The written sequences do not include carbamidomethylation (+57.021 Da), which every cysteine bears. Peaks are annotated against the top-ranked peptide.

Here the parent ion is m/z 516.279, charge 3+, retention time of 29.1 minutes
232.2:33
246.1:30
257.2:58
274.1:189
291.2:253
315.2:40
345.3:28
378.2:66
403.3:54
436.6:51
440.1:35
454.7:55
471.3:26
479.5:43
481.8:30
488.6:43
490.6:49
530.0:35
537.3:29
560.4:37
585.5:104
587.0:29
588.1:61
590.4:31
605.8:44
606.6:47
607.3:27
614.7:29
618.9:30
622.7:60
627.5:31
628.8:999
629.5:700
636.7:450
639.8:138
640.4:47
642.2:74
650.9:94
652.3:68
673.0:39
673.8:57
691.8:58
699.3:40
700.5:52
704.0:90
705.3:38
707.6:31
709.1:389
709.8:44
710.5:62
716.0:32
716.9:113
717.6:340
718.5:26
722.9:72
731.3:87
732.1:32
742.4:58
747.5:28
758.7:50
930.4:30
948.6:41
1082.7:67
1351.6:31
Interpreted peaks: y4 = 471.3, y10^2 = 585.5, y11^2 +S = 628.8, y12^2 +Y = 710.5, b2 +[Formyl]-VY = 291.2, b3 +S = 378.2, b8 = 948.6, b2-NH3 = 274.1
Best match: [Formyl]-VYSLNDDLKPAKR
Est. probability: 75%

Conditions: The sample originates from Homo sapiens. Recorded for this sample: material: blood plasma, immunodepleted of 14 abundant proteins. Proteins were proteolysed with trypsin. Instrument = LTQ Orbitrap Elite; fragmentation = CID. Fragments were measured at unit resolution, so match them within 0.5 m/z.